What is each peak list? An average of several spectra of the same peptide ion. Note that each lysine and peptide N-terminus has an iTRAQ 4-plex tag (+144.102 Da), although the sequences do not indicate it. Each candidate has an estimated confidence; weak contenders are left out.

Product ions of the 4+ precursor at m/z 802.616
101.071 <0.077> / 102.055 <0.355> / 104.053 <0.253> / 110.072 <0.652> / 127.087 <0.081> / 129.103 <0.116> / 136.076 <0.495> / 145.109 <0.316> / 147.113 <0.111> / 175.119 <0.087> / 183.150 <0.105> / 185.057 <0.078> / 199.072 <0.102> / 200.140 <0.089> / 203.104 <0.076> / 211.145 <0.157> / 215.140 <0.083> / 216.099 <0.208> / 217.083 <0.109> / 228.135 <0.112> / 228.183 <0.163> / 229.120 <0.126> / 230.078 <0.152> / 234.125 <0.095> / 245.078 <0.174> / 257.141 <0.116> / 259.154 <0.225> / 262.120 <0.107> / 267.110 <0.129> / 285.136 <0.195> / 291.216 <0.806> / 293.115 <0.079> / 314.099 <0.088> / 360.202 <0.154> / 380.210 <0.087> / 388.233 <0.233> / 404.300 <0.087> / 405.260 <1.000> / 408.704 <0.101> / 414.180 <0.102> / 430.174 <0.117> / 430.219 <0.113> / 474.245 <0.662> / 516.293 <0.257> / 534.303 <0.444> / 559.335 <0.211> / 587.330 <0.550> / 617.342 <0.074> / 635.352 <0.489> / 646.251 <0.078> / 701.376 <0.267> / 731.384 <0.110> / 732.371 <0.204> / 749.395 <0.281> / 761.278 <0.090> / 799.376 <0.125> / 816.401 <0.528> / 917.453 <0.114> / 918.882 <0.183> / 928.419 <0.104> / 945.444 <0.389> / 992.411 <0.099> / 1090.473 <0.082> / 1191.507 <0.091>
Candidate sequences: {"NTNLNDEMDSEYEHFLTNFNTENK": "99%"}
Modified residues: only the fixed ones | Matched intensity: 87% | Cleavages seen: 15 of 23 | Order taken from the database: M8-D9, S10-H14, L16-F19
Assignments: {"y2": 405.260, "y1": 291.216, "b3": 474.245, "H immonium": 110.072, "b4": 587.330, "b6": 816.401, "Y immonium": 136.076, "y4": 635.352, "y3": 534.303, "b7": 945.444, "E immonium": 102.055, "whole tag": 145.109, "y5": 749.395, "b5": 701.376, "y3-18": 516.293, "M immonium": 104.053, "y2-17": 388.233, "b1": 259.154, "a4": 559.335, "int. TN": 216.099, "y5-17": 732.371, "int. HF": 285.136, "b14^2+": 918.882, "int. DE": 245.078, "b2": 360.202, "int. ND": 230.078, "int. EH": 267.110, "b6-17": 799.376, "int. YEH": 430.174, "int. HF-28": 257.141, "a7": 917.453, "int. NL": 228.135, "y5-18": 731.384, "int. SE": 217.083, "int. NF": 262.120, "b7-17": 928.419, "int. SE-18": 199.072, "int. EHF": 414.180, "b15^2+": 992.411, "int. NF-28": 234.125, "b9": 1191.507, "int. NL-28": 200.140, "int. LT": 215.140, "b17-18^2+": 1090.473, "int. EY": 293.115, "y4-18": 617.342}

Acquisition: The sample under study is from Plasmodium falciparum. The experiment used HCD for fragmentation.